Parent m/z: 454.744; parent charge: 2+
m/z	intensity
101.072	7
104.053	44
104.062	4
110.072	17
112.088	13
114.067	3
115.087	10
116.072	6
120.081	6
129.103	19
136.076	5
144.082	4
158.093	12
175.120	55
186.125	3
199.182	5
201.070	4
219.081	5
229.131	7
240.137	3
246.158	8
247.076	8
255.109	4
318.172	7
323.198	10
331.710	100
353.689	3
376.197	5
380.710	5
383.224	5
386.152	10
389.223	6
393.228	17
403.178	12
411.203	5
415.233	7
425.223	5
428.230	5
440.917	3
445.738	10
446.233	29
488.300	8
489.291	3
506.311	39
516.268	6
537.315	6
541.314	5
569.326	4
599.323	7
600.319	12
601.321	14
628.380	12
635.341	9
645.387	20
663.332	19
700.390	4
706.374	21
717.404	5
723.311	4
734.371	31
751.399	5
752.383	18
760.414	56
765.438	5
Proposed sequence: MDRLFAR 99%
PTMs: none | Calculated mass: 907.4698 Da | Intensity explained: 70% | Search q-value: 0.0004 | Source protein: Aminodeoxyfutalosine synthase (mqnE, A0A8S0WGB4) | Location: 1-7 | Species: Acididesulfobacillus acetoxydans | Neutral mass: 907.473 Da
Assignments:
m/z 104.05: imm M
m/z 112.09: imm R-NH3
m/z 120.08: imm F
m/z 158.09: y1-NH3
m/z 175.12: y1
m/z 219.08: a2
m/z 229.13: y2-NH3
m/z 246.16: y2
m/z 247.08: b2
m/z 323.20: y5-NH3++
m/z 331.71: y5++
m/z 376.20: y3-NH3
m/z 380.71: y6-NH3++
m/z 386.15: b3-NH3
m/z 389.22: y6++
m/z 393.23: y3
m/z 403.18: b3
m/z 445.74: p-H2O++
m/z 446.23: p-NH3++
m/z 488.30: y4-H2O
m/z 506.31: y4
m/z 516.27: b4
m/z 635.34: a5
m/z 645.39: y5-NH3
m/z 663.33: b5
m/z 706.37: a6
m/z 734.37: b6
m/z 760.41: y6-NH3

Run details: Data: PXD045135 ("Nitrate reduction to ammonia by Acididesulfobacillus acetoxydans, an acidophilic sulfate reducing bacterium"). The sample was prepared from Acididesulfobacillus acetoxydans. Sample conditions: strain: DSM 29876; material: cells; medium: anoxic basal medium with glycerol and yeast extract; time: mid-exponential phase; treatment: sulfate as electron acceptor (20 mM sulfate). Proteolysis: trypsin. Setup: Orbitrap Exploris 480, HCD.